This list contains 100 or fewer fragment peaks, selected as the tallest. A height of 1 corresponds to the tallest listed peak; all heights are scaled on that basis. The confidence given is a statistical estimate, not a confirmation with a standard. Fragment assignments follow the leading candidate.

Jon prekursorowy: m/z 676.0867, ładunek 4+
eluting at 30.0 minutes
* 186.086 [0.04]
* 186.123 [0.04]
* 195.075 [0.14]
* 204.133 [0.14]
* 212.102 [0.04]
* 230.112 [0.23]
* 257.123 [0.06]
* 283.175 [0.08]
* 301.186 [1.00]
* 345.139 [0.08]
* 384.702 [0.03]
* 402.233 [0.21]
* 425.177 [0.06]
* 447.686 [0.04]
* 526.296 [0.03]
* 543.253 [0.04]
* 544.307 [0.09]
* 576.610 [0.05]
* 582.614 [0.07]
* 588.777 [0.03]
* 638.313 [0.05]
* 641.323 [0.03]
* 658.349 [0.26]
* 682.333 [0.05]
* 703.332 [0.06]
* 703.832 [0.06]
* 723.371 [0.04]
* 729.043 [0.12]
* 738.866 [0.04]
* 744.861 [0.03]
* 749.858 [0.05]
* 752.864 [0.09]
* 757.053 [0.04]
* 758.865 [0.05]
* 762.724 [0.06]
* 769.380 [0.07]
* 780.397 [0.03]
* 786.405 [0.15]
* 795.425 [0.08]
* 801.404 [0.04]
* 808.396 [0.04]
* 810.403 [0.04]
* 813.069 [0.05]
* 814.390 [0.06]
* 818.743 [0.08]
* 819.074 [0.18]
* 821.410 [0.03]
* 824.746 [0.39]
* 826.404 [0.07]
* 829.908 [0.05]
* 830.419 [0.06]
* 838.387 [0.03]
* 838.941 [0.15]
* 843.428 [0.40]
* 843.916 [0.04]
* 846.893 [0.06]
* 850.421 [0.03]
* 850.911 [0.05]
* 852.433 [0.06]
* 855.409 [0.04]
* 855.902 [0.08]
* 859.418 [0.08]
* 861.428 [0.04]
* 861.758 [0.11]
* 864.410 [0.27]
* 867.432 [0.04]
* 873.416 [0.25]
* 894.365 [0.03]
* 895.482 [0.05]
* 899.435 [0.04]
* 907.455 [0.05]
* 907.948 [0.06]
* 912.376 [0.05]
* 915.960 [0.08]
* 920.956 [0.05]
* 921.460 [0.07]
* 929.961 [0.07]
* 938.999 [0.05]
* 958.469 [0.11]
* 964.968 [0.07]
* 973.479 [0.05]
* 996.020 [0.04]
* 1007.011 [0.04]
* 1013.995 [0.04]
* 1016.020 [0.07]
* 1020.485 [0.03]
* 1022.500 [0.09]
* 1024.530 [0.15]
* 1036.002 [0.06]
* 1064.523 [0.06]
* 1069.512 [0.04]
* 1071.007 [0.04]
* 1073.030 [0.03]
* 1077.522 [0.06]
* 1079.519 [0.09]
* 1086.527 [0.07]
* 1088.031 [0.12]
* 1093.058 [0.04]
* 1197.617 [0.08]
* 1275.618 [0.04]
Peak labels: no ion series assigned
Top hit: not identified
Neutral mass: 2700.318 Da

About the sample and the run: Cleaved with trypsin. Fragmentation by HCD; spectra measured on Orbitrap Fusion Lumos.